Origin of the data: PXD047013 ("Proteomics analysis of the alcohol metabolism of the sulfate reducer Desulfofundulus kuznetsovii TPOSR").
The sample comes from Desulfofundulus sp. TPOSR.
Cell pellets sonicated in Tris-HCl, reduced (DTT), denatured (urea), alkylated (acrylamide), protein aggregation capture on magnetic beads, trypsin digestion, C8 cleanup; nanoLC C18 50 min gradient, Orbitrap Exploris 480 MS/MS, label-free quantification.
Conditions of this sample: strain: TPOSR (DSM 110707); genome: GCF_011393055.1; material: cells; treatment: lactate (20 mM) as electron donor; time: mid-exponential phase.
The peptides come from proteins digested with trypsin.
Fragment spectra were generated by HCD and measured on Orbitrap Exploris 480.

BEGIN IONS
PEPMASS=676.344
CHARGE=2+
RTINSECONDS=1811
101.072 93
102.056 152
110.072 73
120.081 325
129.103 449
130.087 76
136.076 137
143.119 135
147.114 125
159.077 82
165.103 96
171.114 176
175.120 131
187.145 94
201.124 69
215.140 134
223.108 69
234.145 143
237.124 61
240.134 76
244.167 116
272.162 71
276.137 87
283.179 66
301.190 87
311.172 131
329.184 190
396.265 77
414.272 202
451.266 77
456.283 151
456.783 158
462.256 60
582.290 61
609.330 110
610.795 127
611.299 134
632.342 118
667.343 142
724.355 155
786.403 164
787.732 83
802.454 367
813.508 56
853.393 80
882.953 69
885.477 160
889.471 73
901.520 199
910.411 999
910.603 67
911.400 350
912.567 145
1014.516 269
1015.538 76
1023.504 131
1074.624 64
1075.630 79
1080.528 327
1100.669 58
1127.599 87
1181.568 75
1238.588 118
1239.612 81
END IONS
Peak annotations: {"147.114": "y1+ +K", "234.145": "y2+ +S", "462.256": "y4+ +DL", "609.330": "y5+ +F", "724.355": "y6+ +D", "853.393": "y7+ +E", "910.411": "y8+ +G", "1023.504": "y9+ +I", "1080.528": "y10+ +G", "1181.568": "y11+ +T", "1238.588": "y12+ +G", "171.114": "b2+ +LG", "272.162": "b3+ +T", "329.184": "b4+ +G", "129.103": "y1-H2O+", "130.087": "y1-NH3+", "582.290": "y11-H2O++", "610.795": "y12-H2O++", "311.172": "b4-H2O+", "143.119": "a2+", "244.167": "a3+", "301.190": "a4+", "667.343": "prec-H2O++", "159.077": "GT internal", "201.124": "LS internal", "102.056": "imm. E", "120.081": "imm. F", "611.299": "y12-H2O++ iso1"}
Best match: LGTGIGEDFDLSK
Assignment confidence: 80%
Alternative assignments: LGTGIGEDFDISK (20%)